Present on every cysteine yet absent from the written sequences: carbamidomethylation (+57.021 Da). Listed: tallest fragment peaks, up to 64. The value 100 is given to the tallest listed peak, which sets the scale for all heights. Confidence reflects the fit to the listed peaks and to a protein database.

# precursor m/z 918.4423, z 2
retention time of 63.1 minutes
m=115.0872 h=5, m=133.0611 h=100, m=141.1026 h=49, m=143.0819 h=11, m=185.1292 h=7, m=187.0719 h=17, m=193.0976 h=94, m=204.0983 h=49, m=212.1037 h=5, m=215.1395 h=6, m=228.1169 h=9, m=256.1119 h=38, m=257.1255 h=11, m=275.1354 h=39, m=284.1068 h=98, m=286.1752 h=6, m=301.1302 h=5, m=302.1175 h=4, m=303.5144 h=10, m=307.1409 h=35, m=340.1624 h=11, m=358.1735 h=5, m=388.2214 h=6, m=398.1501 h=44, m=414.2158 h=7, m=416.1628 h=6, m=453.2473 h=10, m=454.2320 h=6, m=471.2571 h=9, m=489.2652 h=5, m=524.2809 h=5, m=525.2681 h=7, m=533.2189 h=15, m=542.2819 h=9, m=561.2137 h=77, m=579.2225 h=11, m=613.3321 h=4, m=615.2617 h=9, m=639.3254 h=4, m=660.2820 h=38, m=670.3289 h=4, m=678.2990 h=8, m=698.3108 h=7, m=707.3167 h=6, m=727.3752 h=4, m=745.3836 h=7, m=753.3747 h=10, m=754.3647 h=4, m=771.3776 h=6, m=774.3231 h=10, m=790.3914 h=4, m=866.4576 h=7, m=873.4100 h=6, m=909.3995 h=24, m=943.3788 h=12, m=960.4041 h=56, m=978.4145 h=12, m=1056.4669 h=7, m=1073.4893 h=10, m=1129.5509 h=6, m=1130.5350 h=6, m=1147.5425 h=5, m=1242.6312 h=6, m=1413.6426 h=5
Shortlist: {"(ac)-VCNYVNWIQQTIAAN": "leaning"}
Observed mass: 1834.870 Da
Matched peaks: 133.0611 -> y1; 204.0983 -> y2; 275.1354 -> y3; 388.2214 -> y4; 489.2652 -> y5; 745.3836 -> y7; 302.1175 -> b2; 416.1628 -> b3; 579.2225 -> b4; 678.2990 -> b5; 978.4145 -> b7; 187.0719 -> y2-NH3; 257.1255 -> y3-H2O; 471.2571 -> y5-H2O; 727.3752 -> y7-H2O; 284.1068 -> b2-H2O; 398.1501 -> b3-H2O; 561.2137 -> b4-H2O; 660.2820 -> b5-H2O; 774.3231 -> b6-H2O; 960.4041 -> b7-H2O; 1073.4893 -> b8-H2O; 115.0872 -> int AA-CO; 143.0819 -> int AA; 185.1292 -> int IA; 215.1395 -> int TI; 286.1752 -> int TIA; 301.1302 -> int NW; 340.1624 -> int QQT-H2O; 358.1735 -> int QQT; 414.2158 -> int NWI

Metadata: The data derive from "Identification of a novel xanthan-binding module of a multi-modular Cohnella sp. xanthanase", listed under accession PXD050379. Source organism: Cohnella sp. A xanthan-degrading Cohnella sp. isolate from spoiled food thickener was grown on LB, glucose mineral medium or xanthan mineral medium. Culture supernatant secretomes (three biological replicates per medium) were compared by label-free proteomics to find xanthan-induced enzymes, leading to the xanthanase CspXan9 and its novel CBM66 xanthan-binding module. Recorded for this sample: strain: 56 VKM B-36720; genome: JAZDQE000000000; material: culture supernatant (secretome); extract: in-gel tryptic digest. The proteins had been digested by trypsin. Recorded with HCD fragmentation (instrument: Q Exactive HF).